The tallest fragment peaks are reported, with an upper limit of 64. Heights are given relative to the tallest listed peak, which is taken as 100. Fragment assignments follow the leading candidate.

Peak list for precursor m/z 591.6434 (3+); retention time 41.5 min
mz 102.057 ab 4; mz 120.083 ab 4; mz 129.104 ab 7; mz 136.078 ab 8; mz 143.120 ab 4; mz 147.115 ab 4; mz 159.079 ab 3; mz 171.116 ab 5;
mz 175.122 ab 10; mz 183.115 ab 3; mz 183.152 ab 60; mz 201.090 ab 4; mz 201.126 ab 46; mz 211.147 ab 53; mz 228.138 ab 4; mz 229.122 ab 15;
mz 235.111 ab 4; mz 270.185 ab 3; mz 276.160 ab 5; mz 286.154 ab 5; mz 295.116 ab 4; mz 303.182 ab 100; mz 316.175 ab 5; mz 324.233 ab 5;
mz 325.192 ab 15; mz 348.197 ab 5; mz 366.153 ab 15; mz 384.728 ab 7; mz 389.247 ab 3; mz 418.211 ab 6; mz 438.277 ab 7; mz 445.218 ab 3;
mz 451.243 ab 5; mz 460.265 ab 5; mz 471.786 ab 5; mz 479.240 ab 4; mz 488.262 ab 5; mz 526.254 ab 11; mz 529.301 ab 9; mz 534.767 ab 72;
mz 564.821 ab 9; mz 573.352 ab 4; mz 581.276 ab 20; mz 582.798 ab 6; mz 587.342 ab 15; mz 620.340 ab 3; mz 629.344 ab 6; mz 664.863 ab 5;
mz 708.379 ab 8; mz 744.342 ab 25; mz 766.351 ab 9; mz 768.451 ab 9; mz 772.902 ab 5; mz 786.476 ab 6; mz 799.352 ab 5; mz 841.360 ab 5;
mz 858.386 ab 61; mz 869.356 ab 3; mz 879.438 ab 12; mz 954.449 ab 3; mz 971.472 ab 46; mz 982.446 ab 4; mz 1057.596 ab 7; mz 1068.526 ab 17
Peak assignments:
201.126,a2
229.122,b2
587.342,y5
175.122,y1
564.821,y11++
529.301,y10++
708.379,y14++
1057.596,y10
786.476,y7
629.344,y12++
471.786,y9++
664.863,y13++
772.902,y15++
102.057,imm(E)
620.340,y12-H2O++
Ranking:
1) DLESAEAN[+0.9840]GVAKPMLAR, probability 99%
PTMs: deamidation on N8 | Calculated monoisotopic mass: 1771.8774 Da | Intensity explained: 18% | Taxon: Brochothrix thermosphacta | Precursor neutral mass: 1771.908 Da | Order not shown by the fragments: D1-L2, G9-V10, A11-K12, P13-A16

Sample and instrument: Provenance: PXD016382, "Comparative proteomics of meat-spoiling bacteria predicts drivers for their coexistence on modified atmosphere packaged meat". Sample details: material: bacterial cells; medium: meat simulation medium; time: exponential growth phase. The protein sample was treated with trypsin for digestion. The peptide ions were fragmented by HCD; the mass spectrometer was Q Exactive HF-X.